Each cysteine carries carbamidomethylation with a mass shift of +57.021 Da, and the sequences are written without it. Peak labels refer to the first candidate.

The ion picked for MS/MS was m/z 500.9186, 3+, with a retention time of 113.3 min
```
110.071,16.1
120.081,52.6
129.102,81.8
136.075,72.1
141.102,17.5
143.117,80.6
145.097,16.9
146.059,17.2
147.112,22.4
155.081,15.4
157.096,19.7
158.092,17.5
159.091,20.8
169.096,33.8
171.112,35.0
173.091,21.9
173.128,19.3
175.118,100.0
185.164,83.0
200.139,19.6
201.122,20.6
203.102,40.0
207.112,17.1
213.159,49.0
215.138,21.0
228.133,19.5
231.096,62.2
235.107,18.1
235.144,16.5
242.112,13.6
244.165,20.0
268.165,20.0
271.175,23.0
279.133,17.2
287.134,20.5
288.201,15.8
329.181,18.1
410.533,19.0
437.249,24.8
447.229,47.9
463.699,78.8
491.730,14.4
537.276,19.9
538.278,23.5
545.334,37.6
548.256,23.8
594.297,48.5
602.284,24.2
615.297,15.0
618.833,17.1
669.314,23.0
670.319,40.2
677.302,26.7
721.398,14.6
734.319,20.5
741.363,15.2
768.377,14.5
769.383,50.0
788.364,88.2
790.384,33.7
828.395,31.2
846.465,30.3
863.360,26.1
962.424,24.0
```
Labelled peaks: 175.12 (y1) | 677.30 (y5) | 734.32 (y6) | 863.36 (y7) | 962.42 (y8) | 615.30 (y11²⁺) | 410.53 (y11³⁺) | 171.11 (b2) | 158.09 (y1-NH3) | 143.12 (a2) | 244.17 (a3) | 268.17 (internal PAV) | 110.07 (H immonium) | 136.08 (Y immonium)
Candidates: {"GITPAVVEGDSYHR": "99%"}
Precursor mass error: -1.9 ppm
Matched intensity: 25%
Bonds covered: 7 of 13
Order taken from the database: G1-I2, P4-V6, D10-H13

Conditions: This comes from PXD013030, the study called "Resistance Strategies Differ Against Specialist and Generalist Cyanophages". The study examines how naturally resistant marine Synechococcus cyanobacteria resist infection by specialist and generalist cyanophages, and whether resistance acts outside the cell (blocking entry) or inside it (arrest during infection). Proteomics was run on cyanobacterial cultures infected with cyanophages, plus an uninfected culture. Conditions of this sample: organism: Synechococcus; treatment: cyanophage infection. Digestion protease: trypsin. For these measurements the instrument was Q Exactive and fragmentation was done by HCD.